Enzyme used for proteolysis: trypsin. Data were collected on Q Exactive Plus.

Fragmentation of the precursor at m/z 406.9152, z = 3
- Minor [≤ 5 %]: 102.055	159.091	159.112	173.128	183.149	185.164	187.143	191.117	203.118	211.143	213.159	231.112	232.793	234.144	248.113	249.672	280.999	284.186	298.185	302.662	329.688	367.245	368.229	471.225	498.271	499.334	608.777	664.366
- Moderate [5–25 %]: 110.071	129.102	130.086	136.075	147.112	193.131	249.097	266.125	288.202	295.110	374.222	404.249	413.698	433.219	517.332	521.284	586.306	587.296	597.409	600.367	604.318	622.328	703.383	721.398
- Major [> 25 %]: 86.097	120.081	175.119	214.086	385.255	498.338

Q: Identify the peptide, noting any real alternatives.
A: QHLAATVLPIR
Certainty: 99%

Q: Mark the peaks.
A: y1 +R 175.119, y2 +I 288.202, y3 +P 385.255, y3++ 193.131, y4 +L 498.338, y4++ 249.672, y5 +V 597.409, b2 +QH 266.125, b5 +LAA 521.284, b6 +T 622.328, b7 +V 721.398, y3-H2O 367.245, y3-NH3 368.229, b2-H2O 248.113, b2-NH3 249.097, b4-NH3 433.219, b6-H2O 604.318, b6-H2O++ 302.662, b7-H2O 703.383, internal LP-CO 183.149, internal VL-CO 185.164, internal LP 211.143, internal VL 213.159, immonium L/I 86.097, immonium H 110.071

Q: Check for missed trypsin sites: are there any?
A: No, none.

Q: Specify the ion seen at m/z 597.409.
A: m/z 597.409 represents y5, namely the last 5 residues (VLPIR), charge 1+.

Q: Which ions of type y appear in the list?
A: y1, y2, y3, y4 and y5.

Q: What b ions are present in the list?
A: b2, b5, b6 and b7.